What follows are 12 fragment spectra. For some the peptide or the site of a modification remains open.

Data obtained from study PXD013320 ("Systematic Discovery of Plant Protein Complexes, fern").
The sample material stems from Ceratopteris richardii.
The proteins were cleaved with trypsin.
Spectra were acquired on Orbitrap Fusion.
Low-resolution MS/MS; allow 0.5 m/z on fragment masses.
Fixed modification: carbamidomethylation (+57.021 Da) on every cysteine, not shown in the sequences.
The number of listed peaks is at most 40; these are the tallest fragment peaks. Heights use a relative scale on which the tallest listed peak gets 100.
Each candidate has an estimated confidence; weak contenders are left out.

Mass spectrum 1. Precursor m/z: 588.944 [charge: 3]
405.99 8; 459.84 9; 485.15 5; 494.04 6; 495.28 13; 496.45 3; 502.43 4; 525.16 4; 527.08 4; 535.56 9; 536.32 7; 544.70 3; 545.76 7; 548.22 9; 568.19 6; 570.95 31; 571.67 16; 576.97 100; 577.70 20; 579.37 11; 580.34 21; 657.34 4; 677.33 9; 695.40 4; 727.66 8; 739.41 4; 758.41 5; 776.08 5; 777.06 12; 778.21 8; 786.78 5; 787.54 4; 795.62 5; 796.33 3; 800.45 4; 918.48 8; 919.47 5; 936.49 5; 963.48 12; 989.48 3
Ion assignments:
  495.28 y9-H2O++
  777.06 y14-H2O++
  677.33 y5
  459.84 y8-H2O++
  548.22 y4
  918.48 y8-H2O
  568.19 b5-H2O
  758.41 b7
  919.47 y8-H2O isotope
  936.49 y8
  739.41 b14++
  657.34 b6
  544.70 b11++
Ranked matches:
- GHYLN[Deamidated]ATAGTTEEMLR (0.90)
Monoisotopic mass: 1763.8148 Da

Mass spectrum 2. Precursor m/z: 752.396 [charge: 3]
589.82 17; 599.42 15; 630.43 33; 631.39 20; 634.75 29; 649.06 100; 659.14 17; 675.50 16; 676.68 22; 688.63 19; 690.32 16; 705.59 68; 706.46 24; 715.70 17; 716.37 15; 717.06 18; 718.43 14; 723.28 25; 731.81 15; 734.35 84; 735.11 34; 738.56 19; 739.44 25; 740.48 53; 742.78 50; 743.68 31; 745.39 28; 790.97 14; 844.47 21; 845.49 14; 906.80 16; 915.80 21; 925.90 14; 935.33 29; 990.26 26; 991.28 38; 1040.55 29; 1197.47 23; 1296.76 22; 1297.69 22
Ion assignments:
  649.06 b11++
  705.59 b12++
  630.43 y6
  745.39 y7
  1197.47 b10
  1297.69 b11 isotope
  1296.76 b11
  844.47 y8
  599.42 b10++
  845.49 y8 isotope
Ranked matches:
- MPTFFETFPVVLVDGEGIVR at M+2 (0.85)
- something else (0.15)
Monoisotopic mass: 2252.1551 Da

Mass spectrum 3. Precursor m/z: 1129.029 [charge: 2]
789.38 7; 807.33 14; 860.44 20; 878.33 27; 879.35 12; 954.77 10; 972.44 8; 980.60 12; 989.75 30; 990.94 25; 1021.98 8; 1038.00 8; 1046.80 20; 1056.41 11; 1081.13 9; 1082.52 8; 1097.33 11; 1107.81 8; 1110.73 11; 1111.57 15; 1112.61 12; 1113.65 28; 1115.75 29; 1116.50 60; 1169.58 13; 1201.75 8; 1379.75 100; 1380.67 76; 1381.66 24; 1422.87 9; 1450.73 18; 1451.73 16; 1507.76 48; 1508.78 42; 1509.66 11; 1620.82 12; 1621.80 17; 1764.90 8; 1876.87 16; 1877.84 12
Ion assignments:
  1379.75 y12
  1380.67 y12 isotope
  1507.76 y14
  1508.78 y14 isotope
  878.33 b9
  860.44 b9-H2O
  1450.73 y13
  1876.87 b17
  1451.73 y13 isotope
  807.33 b8
  1169.58 y10
  879.35 b9 isotope
  1620.82 y15
  1877.84 b17 isotope
  1056.41 y9
  954.77 y18++
  1201.75 b12
  789.38 b8-H2O
Ranked matches:
- ADYASELGAPIIM[Oxidation]HDYLTGGF (0.99)
Monoisotopic mass: 2256.0409 Da

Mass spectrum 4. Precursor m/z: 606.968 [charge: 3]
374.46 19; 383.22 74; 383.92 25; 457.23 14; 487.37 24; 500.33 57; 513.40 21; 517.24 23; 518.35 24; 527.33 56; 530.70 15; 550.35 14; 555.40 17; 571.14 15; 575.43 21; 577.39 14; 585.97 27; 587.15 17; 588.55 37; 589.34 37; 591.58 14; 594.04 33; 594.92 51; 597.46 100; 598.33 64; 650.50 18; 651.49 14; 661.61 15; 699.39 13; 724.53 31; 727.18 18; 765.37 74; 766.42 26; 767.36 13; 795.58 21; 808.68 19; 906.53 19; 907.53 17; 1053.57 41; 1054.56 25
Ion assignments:
  597.46 y5
  383.22 y7++
  765.37 y7
  527.33 b8++
  1053.57 b8
  766.42 y7 isotope
  1054.56 b8 isotope
  518.35 b8-H2O++
  906.53 b7
  457.23 y8++
Ranked matches:
- KYDLEAWFPASATYR at M+1 (0.55)
- something else (0.45)

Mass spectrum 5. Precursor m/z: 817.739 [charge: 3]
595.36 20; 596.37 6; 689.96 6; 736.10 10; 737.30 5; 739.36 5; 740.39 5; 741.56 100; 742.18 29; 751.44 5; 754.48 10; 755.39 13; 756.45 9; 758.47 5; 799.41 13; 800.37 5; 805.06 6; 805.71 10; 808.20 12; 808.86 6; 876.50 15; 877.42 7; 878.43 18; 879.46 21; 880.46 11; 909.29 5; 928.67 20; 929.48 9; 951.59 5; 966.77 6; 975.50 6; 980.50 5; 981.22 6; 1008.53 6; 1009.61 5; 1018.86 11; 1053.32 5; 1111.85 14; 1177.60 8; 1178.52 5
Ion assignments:
  741.56 y19+++
  928.67 b16++
  595.36 y5
  876.50 b8
  1111.85 y19++
  877.42 b8 isotope
  596.37 y5 isotope
Ranked matches:
- VEPGHLDQLLHPQFEDPSTYK at M+1 (0.50)
- something else (0.50)

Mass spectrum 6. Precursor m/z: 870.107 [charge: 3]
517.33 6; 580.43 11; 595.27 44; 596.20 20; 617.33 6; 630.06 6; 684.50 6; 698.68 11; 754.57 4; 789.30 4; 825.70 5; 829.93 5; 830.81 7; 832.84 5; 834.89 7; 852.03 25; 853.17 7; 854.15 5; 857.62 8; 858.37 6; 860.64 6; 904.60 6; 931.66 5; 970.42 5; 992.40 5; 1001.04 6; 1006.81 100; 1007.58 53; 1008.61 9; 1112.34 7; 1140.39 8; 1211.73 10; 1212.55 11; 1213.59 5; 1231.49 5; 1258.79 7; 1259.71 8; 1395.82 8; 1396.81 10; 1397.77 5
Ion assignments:
  1006.81 b17++
  595.27 y5
  852.03 y14++
  596.20 y5 isotope
  698.68 b12++
  1211.73 y10
  1395.82 b12
  1140.39 b20-H2O++
  1258.79 b11
  630.06 b11++
  904.60 b8
Ranked matches:
- RVEPGHLDQLLHPQFEDPSTYK at M+2 (0.60)
- something else (0.40)

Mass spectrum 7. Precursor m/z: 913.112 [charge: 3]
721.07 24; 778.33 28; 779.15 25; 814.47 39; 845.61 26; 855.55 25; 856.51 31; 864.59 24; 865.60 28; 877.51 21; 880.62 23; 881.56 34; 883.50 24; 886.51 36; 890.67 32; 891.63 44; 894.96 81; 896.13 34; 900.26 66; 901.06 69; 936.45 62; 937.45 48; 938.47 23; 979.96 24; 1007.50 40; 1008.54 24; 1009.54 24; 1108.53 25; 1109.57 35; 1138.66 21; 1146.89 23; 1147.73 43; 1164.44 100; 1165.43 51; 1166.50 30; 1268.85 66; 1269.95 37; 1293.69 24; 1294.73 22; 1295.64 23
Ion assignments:
  900.26 b17++
  936.45 y8
  1007.50 y9
  778.33 y6
  1108.53 y10
  855.55 b16-H2O++
  1293.69 y12
  1008.54 y9 isotope
  864.59 b16++
  1146.89 y21++
  1294.73 y12 isotope
Ranked matches:
- AQNETGEIKGHYLNATAGTTEEMLR at M+3 (0.75)
- AQNETGEIKGHYLN[Deamidated]ATAGTTEEMLR at M+2 (0.10)
- AQN[Deamidated]ETGEIKGHYLNATAGTTEEMLR at M+2 (0.05)
Either deamidation, or the instrument picked a heavier isotope.

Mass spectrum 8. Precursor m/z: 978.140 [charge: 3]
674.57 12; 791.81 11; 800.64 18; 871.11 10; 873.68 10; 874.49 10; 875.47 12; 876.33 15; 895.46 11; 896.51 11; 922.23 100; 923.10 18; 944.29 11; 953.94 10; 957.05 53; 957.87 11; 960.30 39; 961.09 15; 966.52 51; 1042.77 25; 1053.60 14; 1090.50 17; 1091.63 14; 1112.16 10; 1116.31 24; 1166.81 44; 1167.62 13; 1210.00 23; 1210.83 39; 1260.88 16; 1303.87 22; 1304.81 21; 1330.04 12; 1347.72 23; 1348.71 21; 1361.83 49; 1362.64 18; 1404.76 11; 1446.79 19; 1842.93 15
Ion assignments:
  922.23 y16++
  1361.83 y24++
  1166.81 y20++
  1042.77 y18++
  1116.31 y19++
  1210.00 y21++
  1347.72 y12
  1348.71 y12 isotope
  1446.79 y13
  1090.50 b10
  1260.88 y22++
  1842.93 y16
  1091.63 b10 isotope
  674.57 y12++
  895.46 y8
  873.68 y15++
Ranked matches:
- PLDSTSTM[Oxidation]LQPWIVGEEHYETAQGVK (0.90)
Monoisotopic mass: 2931.3960 Da

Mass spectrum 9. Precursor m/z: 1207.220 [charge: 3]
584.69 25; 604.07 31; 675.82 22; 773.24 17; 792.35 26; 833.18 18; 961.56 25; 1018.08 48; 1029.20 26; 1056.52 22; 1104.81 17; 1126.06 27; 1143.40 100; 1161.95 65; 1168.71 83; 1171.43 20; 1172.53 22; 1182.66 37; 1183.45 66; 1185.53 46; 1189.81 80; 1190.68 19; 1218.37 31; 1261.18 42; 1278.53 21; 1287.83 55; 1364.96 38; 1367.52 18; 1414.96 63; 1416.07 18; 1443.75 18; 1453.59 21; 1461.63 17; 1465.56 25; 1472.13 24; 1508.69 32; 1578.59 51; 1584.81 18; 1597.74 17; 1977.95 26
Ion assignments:
  1414.96 y29++
  1287.83 y13
  1578.59 b33++
  1018.08 y20++
  1508.69 y31++
  961.56 y9
  1472.13 b31-H2O++ or b31-NH3++
  1584.81 b17
  833.18 y8 or b18-NH3++
  773.24 b8-H2O
  1104.81 y22++
Ranked matches:
- TDASEVTSPSSSSSSSSPTTTEFASPAAQSSPVTTNK at M+1 (0.60)
- something else (0.40)

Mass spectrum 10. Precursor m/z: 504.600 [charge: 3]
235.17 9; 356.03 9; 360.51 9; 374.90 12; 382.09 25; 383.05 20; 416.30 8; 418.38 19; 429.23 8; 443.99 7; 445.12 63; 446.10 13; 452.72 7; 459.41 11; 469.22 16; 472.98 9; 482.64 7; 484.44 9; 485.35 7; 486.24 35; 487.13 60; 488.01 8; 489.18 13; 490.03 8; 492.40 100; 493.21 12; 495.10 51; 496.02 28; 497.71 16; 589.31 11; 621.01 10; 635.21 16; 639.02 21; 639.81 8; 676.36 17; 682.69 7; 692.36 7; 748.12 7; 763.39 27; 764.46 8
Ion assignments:
  763.39 y7
  382.09 y7++
  639.02 y12++
  418.38 b8++
  676.36 y6
  635.21 b6
  374.90 b7++
  589.31 y5
  235.17 b2
  764.46 y7 isotope
  682.69 b13++
  452.72 b9-H2O++
Ranked matches:
- SFAAEEISSMVLVK at M+1 (0.85)
- something else (0.15)
Monoisotopic mass: 1509.7749 Da

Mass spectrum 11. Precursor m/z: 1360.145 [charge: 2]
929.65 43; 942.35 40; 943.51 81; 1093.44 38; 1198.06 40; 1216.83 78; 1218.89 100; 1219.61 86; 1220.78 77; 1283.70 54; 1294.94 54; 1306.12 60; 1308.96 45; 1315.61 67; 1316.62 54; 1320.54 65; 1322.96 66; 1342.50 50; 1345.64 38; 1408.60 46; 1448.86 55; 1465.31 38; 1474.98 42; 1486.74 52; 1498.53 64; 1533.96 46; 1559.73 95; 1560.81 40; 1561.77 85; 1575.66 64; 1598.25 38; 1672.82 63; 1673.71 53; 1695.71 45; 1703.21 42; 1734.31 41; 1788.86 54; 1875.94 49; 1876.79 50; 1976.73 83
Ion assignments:
  1218.89 y12
  1559.73 y15
  1672.82 y16
  1673.71 y16 isotope
  1560.81 y15 isotope
Ranked matches:
- DNLTLWTSDLPEDGGEEQGKGESLK at M+1 (0.60)
- something else (0.40)

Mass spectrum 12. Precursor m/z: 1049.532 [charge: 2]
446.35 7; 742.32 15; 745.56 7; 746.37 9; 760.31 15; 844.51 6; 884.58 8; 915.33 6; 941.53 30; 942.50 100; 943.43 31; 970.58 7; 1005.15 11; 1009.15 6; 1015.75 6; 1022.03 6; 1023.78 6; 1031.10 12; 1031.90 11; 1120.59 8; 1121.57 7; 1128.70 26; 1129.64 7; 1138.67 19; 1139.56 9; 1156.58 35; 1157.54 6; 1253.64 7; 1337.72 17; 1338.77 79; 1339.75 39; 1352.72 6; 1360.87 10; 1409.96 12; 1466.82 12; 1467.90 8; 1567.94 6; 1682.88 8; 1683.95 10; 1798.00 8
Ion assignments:
  942.50 y9
  1338.77 y13
  1339.75 y13 isotope
  1156.58 b13
  943.43 y9 isotope
  1128.70 y11
  1138.67 b13-H2O
  742.32 b9-H2O
  760.31 b9
  1466.82 y15
  1683.95 y17 isotope
  1139.56 b13-H2O isotope
  746.37 y7
  1682.88 y17
  1467.90 y15 isotope
  1253.64 b14
  1129.64 y11 isotope
  446.35 y4
  970.58 b11
  1157.54 b13 isotope
  1567.94 y16
  1352.72 b15
Ranked matches:
- GMGAVDTGAPLSVPVGQN[Deamidated]TLGR (0.70)
- GMGAVDTGAPLSVPVGQ[Deamidated]NTLGR (0.20)
- something else (0.10)
These differ only in where the modification sits.